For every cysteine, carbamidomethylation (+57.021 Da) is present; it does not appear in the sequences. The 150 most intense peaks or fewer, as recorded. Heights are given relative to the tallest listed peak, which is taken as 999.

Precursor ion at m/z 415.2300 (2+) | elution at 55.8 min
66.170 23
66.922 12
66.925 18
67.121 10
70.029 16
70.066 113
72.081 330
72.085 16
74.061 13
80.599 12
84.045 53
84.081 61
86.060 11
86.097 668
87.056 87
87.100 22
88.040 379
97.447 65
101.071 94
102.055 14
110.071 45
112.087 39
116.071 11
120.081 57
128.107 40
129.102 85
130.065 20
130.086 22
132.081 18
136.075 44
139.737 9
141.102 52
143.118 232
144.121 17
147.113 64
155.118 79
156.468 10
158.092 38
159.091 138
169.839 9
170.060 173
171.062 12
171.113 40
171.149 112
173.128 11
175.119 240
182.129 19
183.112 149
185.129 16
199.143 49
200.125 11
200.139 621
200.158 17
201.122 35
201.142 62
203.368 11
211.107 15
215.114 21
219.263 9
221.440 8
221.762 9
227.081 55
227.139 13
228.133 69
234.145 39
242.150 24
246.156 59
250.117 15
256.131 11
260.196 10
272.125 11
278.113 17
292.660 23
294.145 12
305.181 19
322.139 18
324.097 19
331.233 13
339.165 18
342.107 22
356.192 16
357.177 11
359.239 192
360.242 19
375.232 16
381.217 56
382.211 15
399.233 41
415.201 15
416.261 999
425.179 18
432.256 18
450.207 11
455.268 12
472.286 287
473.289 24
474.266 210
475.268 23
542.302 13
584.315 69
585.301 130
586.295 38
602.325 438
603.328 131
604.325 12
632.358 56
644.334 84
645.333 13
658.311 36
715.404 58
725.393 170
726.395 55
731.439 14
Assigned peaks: 175.119 = y1 +R, 246.156 = y2 +A, 359.239 = y3 +L, 474.266 = y4 +D, 602.325 = y5 +Q, 715.404 = y6 +L, 228.133 = b2 +NL, 356.192 = b3 +Q, 158.092 = y1-NH3, 584.315 = y5-H2O, 585.301 = y5-NH3, 292.660 = y5-H2O++, 211.107 = b2-NH3, 339.165 = b3-NH3, 87.056 = a1, 200.139 = a2, 185.129 = internal-LA, 242.150 = internal-LQ, 357.177 = internal-LQD, 84.045 = Imm-Q-NH3, 86.097 = Imm-L/I, 88.040 = Imm-D, 101.071 = Imm-Q, 112.087 = Imm-R-NH3, 87.100 = Imm-L/I isotope, 201.142 = a2 isotope, 360.242 = y3 isotope, 475.268 = y4 isotope, 603.328 = y5 isotope, 604.325 = y5 2nd isotope
Best candidate: NLQDLAR [firm]
Modified residues: none; Intensity explained: 45%; Bond coverage: 6 of 6; Protein's organism: Mus musculus; Neutral mass: 828.445 Da

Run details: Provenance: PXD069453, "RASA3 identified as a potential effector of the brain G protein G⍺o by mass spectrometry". Sampled organism(s): Mus musculus. Recorded for this sample: material: whole brain lysate immunoprecipitate; treatment: control IgG IP; extract: gel plug in-gel tryptic digest. Peptides were generated by digestion with trypsin. Mass spectrometer: Q Exactive Plus. Fragmentation method: HCD.